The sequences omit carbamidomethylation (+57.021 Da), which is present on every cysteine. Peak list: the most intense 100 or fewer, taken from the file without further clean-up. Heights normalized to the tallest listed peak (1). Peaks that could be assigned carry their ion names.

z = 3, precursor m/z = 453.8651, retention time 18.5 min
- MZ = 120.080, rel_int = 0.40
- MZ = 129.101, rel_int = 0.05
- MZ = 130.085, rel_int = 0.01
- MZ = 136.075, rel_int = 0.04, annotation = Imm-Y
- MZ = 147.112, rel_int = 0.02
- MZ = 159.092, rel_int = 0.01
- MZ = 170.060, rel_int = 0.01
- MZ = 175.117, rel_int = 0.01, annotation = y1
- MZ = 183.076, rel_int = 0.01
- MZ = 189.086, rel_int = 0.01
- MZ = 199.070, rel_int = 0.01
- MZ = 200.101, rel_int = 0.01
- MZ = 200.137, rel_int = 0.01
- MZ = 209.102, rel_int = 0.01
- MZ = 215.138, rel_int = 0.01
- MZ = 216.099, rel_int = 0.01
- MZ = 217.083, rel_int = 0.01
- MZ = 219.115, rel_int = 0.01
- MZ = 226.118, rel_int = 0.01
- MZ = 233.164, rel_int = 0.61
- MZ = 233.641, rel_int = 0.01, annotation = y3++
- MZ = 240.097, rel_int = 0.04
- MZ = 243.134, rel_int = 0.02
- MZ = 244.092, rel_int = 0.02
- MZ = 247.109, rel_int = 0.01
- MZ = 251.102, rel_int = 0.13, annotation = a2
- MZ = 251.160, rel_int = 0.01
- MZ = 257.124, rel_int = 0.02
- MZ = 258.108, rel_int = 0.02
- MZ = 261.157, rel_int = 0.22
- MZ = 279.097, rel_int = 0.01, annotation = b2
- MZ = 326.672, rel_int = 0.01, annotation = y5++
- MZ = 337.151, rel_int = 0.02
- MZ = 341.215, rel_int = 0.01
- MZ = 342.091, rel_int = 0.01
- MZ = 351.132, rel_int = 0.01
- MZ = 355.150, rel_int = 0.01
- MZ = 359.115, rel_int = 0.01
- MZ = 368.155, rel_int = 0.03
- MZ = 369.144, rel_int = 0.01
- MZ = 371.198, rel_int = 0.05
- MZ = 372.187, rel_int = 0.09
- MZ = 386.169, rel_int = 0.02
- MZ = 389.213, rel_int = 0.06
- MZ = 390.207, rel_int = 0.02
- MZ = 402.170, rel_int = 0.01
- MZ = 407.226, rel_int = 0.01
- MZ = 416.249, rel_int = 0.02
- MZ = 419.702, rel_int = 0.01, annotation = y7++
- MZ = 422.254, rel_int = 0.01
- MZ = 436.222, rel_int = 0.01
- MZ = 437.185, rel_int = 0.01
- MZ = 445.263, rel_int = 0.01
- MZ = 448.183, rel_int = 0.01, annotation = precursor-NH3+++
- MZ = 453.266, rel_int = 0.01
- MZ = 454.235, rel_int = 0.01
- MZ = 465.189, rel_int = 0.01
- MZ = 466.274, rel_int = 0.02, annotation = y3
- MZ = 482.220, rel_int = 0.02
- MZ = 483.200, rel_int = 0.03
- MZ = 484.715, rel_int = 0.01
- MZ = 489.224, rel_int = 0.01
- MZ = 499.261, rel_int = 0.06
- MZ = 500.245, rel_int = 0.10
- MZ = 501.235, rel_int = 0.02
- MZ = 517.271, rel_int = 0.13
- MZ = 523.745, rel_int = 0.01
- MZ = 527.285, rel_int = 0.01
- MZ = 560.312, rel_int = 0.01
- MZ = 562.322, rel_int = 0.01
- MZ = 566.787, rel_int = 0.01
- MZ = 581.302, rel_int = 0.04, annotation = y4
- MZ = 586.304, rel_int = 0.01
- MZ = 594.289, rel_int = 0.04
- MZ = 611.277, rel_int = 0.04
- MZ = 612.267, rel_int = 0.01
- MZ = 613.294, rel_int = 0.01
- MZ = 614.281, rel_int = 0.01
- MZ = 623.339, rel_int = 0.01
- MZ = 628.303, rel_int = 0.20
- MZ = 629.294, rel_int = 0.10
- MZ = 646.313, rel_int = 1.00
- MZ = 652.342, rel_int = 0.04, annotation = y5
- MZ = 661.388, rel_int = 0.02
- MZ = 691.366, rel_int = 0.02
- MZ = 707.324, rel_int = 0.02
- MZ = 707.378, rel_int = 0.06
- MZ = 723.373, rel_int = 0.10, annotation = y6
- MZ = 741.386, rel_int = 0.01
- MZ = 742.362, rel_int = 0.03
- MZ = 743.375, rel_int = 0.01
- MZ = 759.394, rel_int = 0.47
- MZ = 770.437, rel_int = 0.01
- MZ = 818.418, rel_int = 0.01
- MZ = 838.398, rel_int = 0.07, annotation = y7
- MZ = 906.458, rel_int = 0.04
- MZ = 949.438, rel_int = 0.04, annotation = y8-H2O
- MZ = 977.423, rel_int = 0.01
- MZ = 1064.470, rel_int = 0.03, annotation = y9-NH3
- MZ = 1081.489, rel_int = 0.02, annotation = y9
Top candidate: DYNEDAADYKR
Conf.: 90%
Theoretical neutral mass: 1358.5739 Da; Error: -0.3 ppm; Matched intensity: 12%; Backbone bonds with an ion: 7 of 10; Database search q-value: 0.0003; Taxon: Drosophila melanogaster
Probable second peptide in the scan: FLEQQNK, charge 2, m/z 453.74; its peaks: 147.112 -> y1; 261.157 -> b2; 389.213 -> y3; 517.271 -> y4; 646.313 -> b5; 759.394 -> y6

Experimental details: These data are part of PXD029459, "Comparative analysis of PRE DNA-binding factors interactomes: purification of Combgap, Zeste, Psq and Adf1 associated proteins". Organism of origin: Drosophila melanogaster. Digestion protease: trypsin. Spectra from Orbitrap Fusion Lumos.